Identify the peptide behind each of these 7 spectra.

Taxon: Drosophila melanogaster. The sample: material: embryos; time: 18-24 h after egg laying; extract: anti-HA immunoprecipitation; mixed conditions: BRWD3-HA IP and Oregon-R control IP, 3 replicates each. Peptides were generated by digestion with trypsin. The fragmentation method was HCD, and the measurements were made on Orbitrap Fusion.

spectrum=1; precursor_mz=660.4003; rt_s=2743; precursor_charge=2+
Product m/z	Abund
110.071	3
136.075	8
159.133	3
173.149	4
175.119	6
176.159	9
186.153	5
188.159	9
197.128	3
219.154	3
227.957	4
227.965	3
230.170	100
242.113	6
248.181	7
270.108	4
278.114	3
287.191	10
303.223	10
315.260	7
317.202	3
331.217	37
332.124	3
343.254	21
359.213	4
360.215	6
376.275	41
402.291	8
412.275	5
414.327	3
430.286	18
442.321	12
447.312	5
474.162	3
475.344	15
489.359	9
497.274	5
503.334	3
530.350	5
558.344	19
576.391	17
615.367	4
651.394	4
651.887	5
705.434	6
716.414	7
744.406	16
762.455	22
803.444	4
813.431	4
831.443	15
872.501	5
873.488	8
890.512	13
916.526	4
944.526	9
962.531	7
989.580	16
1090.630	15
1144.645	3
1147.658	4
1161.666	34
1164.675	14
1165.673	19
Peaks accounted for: y1 (376.275) | y2 (489.359) | y3 (576.391) | y4 (705.434) | y5 (762.455) | y6 (890.512) | y7 (989.580) | b1 (331.217) | b2 (430.286) | b3 (558.344) | b4 (615.367) | b5 (744.406) | b6 (831.443) | b7 (944.526) | y6-H2O (872.501) | y6-NH3 (873.488) | b2-H2O (412.275) | b6-H2O (813.431) | a1 (303.223) | a2 (402.291) | a3 (530.350) | a5 (716.414) | a6 (803.444) | a7 (916.526) | p-H2O(2+) (651.394) | p-NH3(2+) (651.887) | tag ion (230.170)
Call: [+229.1629]-TVQGESLK[+229.1629]
Probability correct: 99%
Not ruled out: -
PTMs: a TMT 6/10/11-plex tag on the N-terminus and a TMT 6/10/11-plex tag on K8
Formula: C52[13C]8H104N12[15N]2O18
Neutral mass: 1318.786 Da
Order not shown by the fragments: none

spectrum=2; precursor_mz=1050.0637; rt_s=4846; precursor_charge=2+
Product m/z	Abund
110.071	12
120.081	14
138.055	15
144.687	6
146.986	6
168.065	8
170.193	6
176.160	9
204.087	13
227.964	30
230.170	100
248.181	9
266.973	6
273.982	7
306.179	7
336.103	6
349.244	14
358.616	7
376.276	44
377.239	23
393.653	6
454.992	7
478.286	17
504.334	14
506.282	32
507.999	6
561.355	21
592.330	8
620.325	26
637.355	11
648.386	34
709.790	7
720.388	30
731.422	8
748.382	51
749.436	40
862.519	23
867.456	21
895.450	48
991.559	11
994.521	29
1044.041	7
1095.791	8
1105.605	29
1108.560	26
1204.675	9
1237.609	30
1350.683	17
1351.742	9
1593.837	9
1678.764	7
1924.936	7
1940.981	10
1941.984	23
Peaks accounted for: y1 (376.276) | y2 (504.334) | y3 (561.355) | y4 (648.386) | y5 (749.436) | y6 (862.519) | y7 (991.559) | y8 (1105.605) | y9 (1204.675) | y10 (1351.742) | y12 (1593.837) | b1 (377.239) | b2 (506.282) | b3 (620.325) | b4 (748.382) | b5 (895.450) | b6 (994.521) | b7 (1108.560) | b8 (1237.609) | b9 (1350.683) | y5-H2O (731.422) | a1 (349.244) | a2 (478.286) | a3 (592.330) | a4 (720.388) | a5 (867.456) | F immonium (120.081) | tag ion (230.170)
Call: [+229.1629]-FENQFVNEITSGQK[+229.1629]
Probability correct: 99%
Not ruled out: -
PTMs: a TMT 6/10/11-plex tag on the N-terminus and a TMT 6/10/11-plex tag on K14
Formula: C88[13C]8H149N21[15N]2O29
Neutral mass: 2098.113 Da
Order not shown by the fragments: none

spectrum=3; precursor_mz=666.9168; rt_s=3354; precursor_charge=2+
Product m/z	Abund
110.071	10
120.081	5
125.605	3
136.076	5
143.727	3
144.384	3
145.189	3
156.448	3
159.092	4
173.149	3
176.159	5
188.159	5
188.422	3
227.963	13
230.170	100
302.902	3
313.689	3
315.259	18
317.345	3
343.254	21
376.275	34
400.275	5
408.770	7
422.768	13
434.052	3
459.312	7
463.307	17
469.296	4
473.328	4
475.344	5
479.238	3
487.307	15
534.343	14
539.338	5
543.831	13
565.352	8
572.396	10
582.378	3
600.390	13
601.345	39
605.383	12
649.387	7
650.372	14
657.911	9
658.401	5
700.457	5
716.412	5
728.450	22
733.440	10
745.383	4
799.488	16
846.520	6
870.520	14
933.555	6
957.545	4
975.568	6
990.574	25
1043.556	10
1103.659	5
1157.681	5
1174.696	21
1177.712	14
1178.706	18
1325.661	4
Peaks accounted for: y1 (376.275) | y2 (463.307) | y3 (534.343) | y4 (605.383) | y5 (733.440) | y6 (846.520) | y7 (933.555) | y8 (990.574) | b1 (343.254) | b2 (400.275) | b3 (487.307) | b4 (600.390) | b5 (728.450) | b6 (799.488) | b7 (870.520) | y5-NH3 (716.412) | b3-H2O (469.296) | b4-H2O (582.378) | a1 (315.259) | a3 (459.312) | a4 (572.396) | a5 (700.457) | p-H2O(2+) (657.911) | p-NH3(2+) (658.401) | tag ion (230.170)
Call: [+229.1629]-LGSLQAASK[+229.1629]
Probability correct: 99%
Not ruled out: -
PTMs: a TMT 6/10/11-plex tag on the N-terminus and a TMT 6/10/11-plex tag on K9
Formula: C53[13C]8H107N13[15N]2O17
Neutral mass: 1331.819 Da
Order not shown by the fragments: none

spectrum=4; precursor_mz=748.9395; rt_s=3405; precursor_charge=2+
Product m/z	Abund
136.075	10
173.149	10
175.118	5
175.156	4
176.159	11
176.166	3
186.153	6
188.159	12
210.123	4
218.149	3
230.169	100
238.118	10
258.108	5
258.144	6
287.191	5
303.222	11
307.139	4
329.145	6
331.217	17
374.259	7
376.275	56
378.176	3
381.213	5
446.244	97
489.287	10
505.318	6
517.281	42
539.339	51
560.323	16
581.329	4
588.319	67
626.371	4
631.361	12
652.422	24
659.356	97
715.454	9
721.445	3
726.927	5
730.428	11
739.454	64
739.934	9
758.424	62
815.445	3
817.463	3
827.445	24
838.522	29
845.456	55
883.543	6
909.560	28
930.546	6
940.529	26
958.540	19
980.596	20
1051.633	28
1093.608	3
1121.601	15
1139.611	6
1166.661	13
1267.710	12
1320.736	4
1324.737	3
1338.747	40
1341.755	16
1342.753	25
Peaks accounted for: y1 (376.275) | y2 (539.339) | y3 (652.422) | y4 (739.454) | y5 (838.522) | y6 (909.560) | y7 (980.596) | y8 (1051.633) | y9 (1166.661) | b1 (331.217) | b2 (446.244) | b3 (517.281) | b4 (588.319) | b5 (659.356) | b6 (758.424) | b7 (845.456) | b8 (958.540) | b9 (1121.601) | y4-H2O (721.445) | b7-H2O (827.445) | b8-H2O (940.529) | a1 (303.222) | a3 (489.287) | a4 (560.323) | a5 (631.361) | a6 (730.428) | a7 (817.463) | a8 (930.546) | a9 (1093.608) | p-H2O(2+) (739.934) | int DAA (258.108) | int AVS (258.144) | int DAAA (329.145) | Y immonium (136.075) | tag ion (230.169)
Call: [+229.1629]-TDAAAVSLYK[+229.1629]
Probability correct: 99%
Not ruled out: -
PTMs: a TMT 6/10/11-plex tag on the N-terminus and a TMT 6/10/11-plex tag on K10
Formula: C62[13C]8H115N13[15N]2O20
Taxon: Drosophila melanogaster
Neutral mass: 1495.864 Da
Order not shown by the fragments: none

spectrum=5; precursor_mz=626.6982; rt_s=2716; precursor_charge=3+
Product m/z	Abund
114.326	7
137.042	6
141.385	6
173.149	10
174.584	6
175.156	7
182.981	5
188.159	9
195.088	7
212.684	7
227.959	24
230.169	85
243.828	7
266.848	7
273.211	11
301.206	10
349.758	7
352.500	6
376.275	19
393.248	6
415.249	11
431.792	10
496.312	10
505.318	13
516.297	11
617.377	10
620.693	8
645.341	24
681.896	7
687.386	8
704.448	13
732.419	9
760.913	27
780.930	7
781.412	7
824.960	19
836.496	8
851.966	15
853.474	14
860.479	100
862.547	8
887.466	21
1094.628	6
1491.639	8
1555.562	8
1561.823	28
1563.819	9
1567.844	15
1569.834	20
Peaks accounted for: y1 (376.275) | y2 (505.318) | y3(2+) (431.792) | y4(2+) (496.312) | y6(2+) (617.377) | y7(2+) (681.896) | y8(2+) (732.419) | b1 (301.206) | b2 (415.249) | b3 (516.297) | b4 (645.341) | b6 (887.466) | b8(2+) (687.386) | y9-NH3(2+) (780.930) | a1 (273.211) | p-H2O(3+) (620.693) | tag ion (230.169)
Call: [+229.1629]-ANTELEEK[+229.1629]EK[+229.1629]
Probability correct: 99%
Not ruled out: -
PTMs: a TMT 6/10/11-plex tag on the N-terminus, a TMT 6/10/11-plex tag on K8 and a TMT 6/10/11-plex tag on K10
Formula: C73[13C]12H143N16[15N]3O27
Taxon: Drosophila melanogaster
Neutral mass: 1877.073 Da
Order not shown by the fragments: L5-E6

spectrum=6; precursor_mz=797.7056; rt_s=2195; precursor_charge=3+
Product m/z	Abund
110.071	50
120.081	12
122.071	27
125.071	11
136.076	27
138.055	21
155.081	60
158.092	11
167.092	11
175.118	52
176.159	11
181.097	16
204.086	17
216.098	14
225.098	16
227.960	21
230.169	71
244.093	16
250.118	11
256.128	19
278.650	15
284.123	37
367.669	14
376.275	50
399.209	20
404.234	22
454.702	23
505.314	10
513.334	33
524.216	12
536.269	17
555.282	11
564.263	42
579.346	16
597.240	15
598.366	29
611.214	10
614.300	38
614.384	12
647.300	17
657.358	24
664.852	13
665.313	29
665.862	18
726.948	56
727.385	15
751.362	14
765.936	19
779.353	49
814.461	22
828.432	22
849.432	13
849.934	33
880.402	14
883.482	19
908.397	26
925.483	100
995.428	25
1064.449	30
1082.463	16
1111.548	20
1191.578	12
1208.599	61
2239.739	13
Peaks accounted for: y1 (175.118) | y3 (399.209) | y5 (614.300) | y6 (727.385) | y7 (828.432) | y8 (925.483) | y10 (1111.548) | y11 (1208.599) | b2 (404.234) | b3 (564.263) | b4 (665.313) | b5 (779.353) | b6 (908.397) | b7 (995.428) | b8 (1082.463) | y1-NH3 (158.092) | y11-NH3 (1191.578) | b4-H2O (647.300) | b8-H2O (1064.449) | a3 (536.269) | a5 (751.362) | a6 (880.402) | int PG (155.081) | int TN (216.098) | int SH (225.098) | int NE (244.093) | int TPG (256.128) | int PGE (284.123) | H immonium (110.071) | tag ion (230.169)
Call: [+229.1629]-SSC[+57.0215]TNESSTPGEPTISQSHR
Probability correct: 99%
Not ruled out: -
PTMs: a TMT 6/10/11-plex tag on the N-terminus and carbamidomethylation on C3
Formula: C92[13C]4H156N29[15N]O39S
Neutral mass: 2390.095 Da
Order not shown by the fragments: S1-S2, G11-E12, S16-Q17, S18-H19

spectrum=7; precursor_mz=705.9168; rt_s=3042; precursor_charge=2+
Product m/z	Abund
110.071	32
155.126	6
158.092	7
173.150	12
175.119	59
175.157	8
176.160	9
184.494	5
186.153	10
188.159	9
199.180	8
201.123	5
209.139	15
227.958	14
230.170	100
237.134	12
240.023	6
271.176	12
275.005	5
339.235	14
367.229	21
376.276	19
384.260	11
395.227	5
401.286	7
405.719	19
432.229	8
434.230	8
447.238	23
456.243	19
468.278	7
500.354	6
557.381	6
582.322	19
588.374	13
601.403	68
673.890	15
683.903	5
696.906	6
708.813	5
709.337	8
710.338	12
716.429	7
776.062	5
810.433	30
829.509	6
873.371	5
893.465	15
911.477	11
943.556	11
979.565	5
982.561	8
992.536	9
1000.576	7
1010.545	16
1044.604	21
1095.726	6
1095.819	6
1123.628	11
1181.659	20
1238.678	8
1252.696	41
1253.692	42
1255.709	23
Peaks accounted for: y1 (175.119) | y3 (401.286) | y4 (500.354) | y5 (601.403) | y6 (716.429) | y7 (829.509) | y8 (943.556) | y9 (1044.604) | b1 (367.229) | b2 (468.278) | b3 (582.322) | b5 (810.433) | b5(2+) (405.719) | b6 (911.477) | b6(2+) (456.243) | b7 (1010.545) | b8 (1123.628) | y1-NH3 (158.092) | y2-NH3 (271.176) | y3-NH3 (384.260) | b6-H2O (893.465) | b6-H2O(2+) (447.238) | b7-H2O (992.536) | a1 (339.235) | p-H2O(2+) (696.906) | int TV (201.123) | H immonium (110.071) | tag ion (230.170)
Call: [+229.1629]-HTNIDTVIIR
Probability correct: 99%
Not ruled out: -
PTMs: a TMT 6/10/11-plex tag on the N-terminus
Formula: C59[13C]4H108N17[15N]O18
Taxon: Drosophila melanogaster
Neutral mass: 1409.819 Da
Order not shown by the fragments: none